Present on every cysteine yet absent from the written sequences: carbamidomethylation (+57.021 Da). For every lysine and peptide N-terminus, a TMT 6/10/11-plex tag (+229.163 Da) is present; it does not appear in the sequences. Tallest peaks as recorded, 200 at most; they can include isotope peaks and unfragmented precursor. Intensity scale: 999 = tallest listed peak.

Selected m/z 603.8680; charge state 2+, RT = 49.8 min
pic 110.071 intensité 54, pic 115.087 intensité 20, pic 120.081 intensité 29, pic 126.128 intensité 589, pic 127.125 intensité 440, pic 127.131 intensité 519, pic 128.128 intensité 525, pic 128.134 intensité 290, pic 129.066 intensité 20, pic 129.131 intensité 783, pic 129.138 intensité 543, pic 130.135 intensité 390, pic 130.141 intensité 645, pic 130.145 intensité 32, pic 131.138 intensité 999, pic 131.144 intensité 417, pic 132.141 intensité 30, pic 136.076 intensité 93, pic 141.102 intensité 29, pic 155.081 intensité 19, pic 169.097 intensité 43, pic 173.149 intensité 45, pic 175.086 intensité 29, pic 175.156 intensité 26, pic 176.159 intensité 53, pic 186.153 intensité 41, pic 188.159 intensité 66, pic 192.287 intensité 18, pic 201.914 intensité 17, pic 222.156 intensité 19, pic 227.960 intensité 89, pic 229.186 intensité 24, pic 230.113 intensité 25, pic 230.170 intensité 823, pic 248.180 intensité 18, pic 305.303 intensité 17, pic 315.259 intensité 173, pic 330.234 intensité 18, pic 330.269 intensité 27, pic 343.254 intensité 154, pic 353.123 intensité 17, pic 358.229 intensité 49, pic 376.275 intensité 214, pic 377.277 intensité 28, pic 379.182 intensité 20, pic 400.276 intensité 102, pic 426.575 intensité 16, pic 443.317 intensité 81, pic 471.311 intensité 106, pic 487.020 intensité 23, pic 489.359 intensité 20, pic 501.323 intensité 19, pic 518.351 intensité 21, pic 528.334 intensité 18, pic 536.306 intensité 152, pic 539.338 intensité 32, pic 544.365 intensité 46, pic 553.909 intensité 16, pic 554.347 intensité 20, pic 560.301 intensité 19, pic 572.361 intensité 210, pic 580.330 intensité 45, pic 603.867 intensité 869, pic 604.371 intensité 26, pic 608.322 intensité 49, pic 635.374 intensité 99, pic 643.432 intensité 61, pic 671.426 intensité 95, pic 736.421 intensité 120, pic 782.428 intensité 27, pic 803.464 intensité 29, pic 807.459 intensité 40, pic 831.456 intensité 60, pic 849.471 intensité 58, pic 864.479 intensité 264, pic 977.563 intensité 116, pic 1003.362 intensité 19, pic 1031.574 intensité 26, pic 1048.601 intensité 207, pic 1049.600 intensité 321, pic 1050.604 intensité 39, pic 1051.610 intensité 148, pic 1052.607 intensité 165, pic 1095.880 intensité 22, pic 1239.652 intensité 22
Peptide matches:
* LGATVCK	99%
Chemical formula: C47[13C]8H97N11[15N]2O14S
Calculated monoisotopic mass: 1205.7208 Da
Precursor error: +0.6 ppm
Matched intensity: 81%
Bonds covered: 6 of 6
From protein: Coronin (pod1, D6W4T8)
Protein's organism: Drosophila melanogaster
What each peak is:
| m/z | ion |
|---|---|
| 376.275 | y1 +K |
| 536.306 | y2 +C |
| 635.374 | y3 +V |
| 736.421 | y4 +T |
| 807.459 | y5 +A |
| 864.479 | y6 +G |
| 343.254 | b1 +L |
| 400.276 | b2 +G |
| 471.311 | b3 +A |
| 572.361 | b4 +T |
| 671.426 | b5 +V |
| 831.456 | b6 +C |
| 554.347 | b4-H2O |
| 315.259 | a1 |
| 443.317 | a3 |
| 544.365 | a4 |
| 643.432 | a5 |
| 803.464 | a6 |
| 603.867 | parent^2+ |
| 230.113 | internal GAT |
| 230.170 | tag ion |
| 126.128 | reporter ion |
| 127.125 | reporter ion |
| 127.131 | reporter ion |
| 128.128 | reporter ion |
| 128.134 | reporter ion |
| 129.131 | reporter ion |
| 129.138 | reporter ion |
| 130.135 | reporter ion |
| 130.141 | reporter ion |
| 130.145 | reporter ion |
| 131.138 | reporter ion |
| 131.144 | reporter ion |
| 132.141 | reporter ion iso1 |
| 377.277 | y1 iso1 |
| 604.371 | parent^2+ iso1 |

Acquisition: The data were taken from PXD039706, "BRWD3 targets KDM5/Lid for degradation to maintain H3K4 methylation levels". The sample is from Drosophila melanogaster. Sample conditions: material: embryos; time: 18-24 h after egg laying; extract: anti-HA immunoprecipitation; mixed conditions: BRWD3-HA IP and Oregon-R control IP, 3 replicates each. enzyme=trypsin. The instrument was Orbitrap Fusion, and the fragmentation method was HCD.